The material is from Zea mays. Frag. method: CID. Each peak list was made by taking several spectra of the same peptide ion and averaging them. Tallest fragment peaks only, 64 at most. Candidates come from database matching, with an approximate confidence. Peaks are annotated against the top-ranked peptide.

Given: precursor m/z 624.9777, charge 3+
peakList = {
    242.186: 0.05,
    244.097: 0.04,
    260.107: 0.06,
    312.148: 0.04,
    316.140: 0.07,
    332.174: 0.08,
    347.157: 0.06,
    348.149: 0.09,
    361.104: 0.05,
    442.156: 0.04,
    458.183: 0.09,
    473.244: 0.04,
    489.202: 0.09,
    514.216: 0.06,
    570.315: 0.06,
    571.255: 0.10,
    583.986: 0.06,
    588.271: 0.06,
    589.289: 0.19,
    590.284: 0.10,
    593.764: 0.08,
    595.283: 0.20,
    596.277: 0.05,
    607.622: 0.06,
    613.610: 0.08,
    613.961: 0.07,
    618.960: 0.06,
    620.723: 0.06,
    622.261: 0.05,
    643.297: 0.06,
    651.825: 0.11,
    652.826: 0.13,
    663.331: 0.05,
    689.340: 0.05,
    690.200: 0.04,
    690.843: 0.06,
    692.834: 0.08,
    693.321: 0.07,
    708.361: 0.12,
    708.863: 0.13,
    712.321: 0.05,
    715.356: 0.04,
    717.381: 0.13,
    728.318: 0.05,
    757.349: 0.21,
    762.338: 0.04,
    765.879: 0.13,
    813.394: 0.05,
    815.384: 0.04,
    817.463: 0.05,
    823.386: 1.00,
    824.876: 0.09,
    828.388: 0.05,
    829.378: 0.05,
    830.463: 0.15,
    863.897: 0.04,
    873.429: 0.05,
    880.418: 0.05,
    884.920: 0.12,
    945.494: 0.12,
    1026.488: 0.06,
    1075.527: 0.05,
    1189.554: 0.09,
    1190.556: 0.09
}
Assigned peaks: internal LK 242.186; y3 347.157; b4 458.183; y8(2+) 473.244; b5 571.255; y5 589.289; y5 M+1 590.284; y10(2+) 595.283; precursor-H2O(3+) 618.960; y11-NH3(2+) 643.297; y11(2+) 651.825; y12(2+) 708.361; y12(2+) M+1 708.863; y6 717.381; y13-NH3(2+) 757.349; y13(2+) 765.879; y14(2+) 823.386; y7 830.463; y8 945.494; y10 1189.554; y10 M+1 1190.556
Shortlist:
#1 NIDDLIDEDLKEIGDR (confidence 0.99)
Monoisotopic mass: 1871.9113 Da | Explained intensity: 55%